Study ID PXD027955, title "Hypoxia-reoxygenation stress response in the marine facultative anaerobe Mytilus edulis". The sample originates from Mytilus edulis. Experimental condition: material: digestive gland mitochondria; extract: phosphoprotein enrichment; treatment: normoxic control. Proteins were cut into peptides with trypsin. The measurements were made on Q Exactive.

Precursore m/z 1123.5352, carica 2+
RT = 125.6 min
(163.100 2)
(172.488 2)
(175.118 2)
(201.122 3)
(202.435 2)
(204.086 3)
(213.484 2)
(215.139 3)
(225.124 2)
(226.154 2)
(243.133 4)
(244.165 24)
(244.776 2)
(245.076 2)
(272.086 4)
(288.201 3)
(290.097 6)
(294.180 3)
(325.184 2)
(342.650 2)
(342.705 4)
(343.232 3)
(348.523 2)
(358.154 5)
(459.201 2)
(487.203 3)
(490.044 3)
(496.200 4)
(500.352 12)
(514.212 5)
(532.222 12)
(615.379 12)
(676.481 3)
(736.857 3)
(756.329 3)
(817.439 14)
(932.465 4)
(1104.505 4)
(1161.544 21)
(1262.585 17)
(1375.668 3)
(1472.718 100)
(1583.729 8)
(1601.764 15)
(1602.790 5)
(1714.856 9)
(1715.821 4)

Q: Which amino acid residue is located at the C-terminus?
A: Arginine, i.e. R.

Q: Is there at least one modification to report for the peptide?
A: Modifications to report: none.

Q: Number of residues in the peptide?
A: Its length is 21 residues.

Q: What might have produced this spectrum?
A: SSDLELEPLTGGDDSDDVILR
Posterior probability: 99%
Other possibilities: nothing close

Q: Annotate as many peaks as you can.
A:
1472.718,y14
1161.544,y11
1262.585,y12
1601.764,y15
817.439,y7
532.222,b5
500.352,y4
615.379,y5
1714.856,y16
1583.729,y15-H2O
290.097,b3
514.212,b5-H2O
932.465,y8
1104.505,y10
243.133,internal-LE
272.086,b3-H2O
215.139,internal-LT
1375.668,y13
736.857,y14++
756.329,b7-H2O
288.201,y2
225.124,internal-LE-H2O
175.118,y1

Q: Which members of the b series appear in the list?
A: b3 and b5.

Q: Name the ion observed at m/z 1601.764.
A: The signal at m/z 1601.764 corresponds to y15, namely the last 15 residues (EPLTGGDDSDDVILR), charge 1+.

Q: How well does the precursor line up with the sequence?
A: Error -1.7 ppm vs. calculated m/z 1123.5372.

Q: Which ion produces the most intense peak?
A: m/z 1472.718 represents y14, namely the last 14 residues (PLTGGDDSDDVILR), charge 1+.